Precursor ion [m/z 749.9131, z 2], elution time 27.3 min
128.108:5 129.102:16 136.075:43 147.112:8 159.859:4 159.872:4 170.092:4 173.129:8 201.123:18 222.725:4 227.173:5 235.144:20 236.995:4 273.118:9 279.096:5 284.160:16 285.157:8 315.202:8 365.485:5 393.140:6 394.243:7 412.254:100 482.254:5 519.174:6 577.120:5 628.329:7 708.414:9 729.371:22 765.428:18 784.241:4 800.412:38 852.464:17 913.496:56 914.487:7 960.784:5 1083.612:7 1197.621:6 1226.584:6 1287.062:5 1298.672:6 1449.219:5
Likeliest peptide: VTTNGIIATSEPPAK (secure)
Calculated mass: 1497.8039 Da
Bonds covered: 9 of 14
Organism: Homo sapiens
Residues the ladder does not order: V1-T2, T3-N4, G5-I6, S10-E11, P13-A14
Annotation:
128.108 5 ?
129.102 16 y1-H2O
136.075 43 ?
147.112 8 y1
159.859 4 ?
159.872 4 ?
170.092 4 ?
173.129 8 a2
201.123 18 b2
222.725 4 ?
227.173 5 internal II
235.144 20 ?
236.995 4 ?
273.118 9 internal TNG
279.096 5 ?
284.160 16 b3-H2O
285.157 8 internal NGI
315.202 8 y3
365.485 5 ?
393.140 6 ?
394.243 7 y4-H2O
412.254 100 y4
482.254 5 ?
519.174 6 ?
577.120 5 ?
628.329 7 y6
708.414 9 ?
729.371 22 y7
765.428 18 ?
784.241 4 ?
800.412 38 y8
852.464 17 ?
913.496 56 y9
914.487 7 ?
960.784 5 ?
1083.612 7 y11
1197.621 6 ?
1226.584 6 ?
1287.062 5 ?
1298.672 6 ?
1449.219 5 ?

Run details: The origin of the sample is Homo sapiens. Fragmentation method: HCD.